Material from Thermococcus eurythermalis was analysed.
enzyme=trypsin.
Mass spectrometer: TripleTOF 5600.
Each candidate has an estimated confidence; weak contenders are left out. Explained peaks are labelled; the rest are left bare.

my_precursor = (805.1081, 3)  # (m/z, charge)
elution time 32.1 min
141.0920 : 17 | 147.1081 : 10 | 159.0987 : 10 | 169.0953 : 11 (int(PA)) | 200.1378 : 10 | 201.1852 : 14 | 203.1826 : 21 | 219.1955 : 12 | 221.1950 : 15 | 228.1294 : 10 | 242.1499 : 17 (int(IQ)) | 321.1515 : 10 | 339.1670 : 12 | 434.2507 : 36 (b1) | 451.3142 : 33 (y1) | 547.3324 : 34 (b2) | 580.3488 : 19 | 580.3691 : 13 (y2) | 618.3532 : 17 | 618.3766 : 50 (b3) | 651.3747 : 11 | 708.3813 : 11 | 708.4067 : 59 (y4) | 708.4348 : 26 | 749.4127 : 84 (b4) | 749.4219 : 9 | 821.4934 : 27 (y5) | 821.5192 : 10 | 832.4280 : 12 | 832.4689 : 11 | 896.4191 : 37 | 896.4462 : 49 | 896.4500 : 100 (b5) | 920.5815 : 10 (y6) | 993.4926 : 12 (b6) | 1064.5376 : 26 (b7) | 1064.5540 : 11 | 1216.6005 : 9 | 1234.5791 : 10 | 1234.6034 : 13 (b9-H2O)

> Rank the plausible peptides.
(itraq8)-ELAMM(ox)PASTIQVLGAEK(itraq8)
Est. probability: 0.98

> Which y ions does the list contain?
y1, y2, y4, y5 and y6.

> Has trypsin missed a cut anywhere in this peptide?
There are none.

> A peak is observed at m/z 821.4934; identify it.
Assignment for m/z 821.4934: y5, i.e. the last 5 residues (LGAEK), charge 1+.